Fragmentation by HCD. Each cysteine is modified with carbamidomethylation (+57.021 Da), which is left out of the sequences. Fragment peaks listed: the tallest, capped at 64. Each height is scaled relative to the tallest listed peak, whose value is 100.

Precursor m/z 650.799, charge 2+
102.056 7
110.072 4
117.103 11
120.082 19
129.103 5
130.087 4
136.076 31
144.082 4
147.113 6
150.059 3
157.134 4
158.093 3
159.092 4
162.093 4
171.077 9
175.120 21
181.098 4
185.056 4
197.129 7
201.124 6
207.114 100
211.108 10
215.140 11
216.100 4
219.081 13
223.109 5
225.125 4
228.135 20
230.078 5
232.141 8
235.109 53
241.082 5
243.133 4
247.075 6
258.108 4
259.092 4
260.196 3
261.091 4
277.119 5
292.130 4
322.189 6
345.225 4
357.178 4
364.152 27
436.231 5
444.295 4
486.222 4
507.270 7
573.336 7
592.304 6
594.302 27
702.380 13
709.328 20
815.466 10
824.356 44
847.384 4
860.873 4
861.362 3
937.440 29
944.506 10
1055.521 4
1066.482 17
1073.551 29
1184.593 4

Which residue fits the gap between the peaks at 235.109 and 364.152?
The observed gap, 129.043, agrees with the residue mass of glutamate (E), 129.043.

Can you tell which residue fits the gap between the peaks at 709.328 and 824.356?
Delta = 115.028; match: aspartate (D) (residue mass 115.027).

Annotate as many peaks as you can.
y1 175.120, y2 322.189, y3 436.231, y4 507.270, y5 594.302, y6 709.328, y7 824.356, y8 937.440, y9 1066.482, b2 235.109, b3 364.152, y1-NH3 158.093, a2 207.114, int. EI-CO 215.140, int. EI-H2O 225.125, int. EI 243.133, int. FE 277.119, E immonium 102.056, F immonium 120.082

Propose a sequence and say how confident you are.
SFEIDDSANFR, probability 99%

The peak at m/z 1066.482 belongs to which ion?
Peak at m/z 1066.482, assigned y9: the last 9 residues (EIDDSANFR), charge 1+.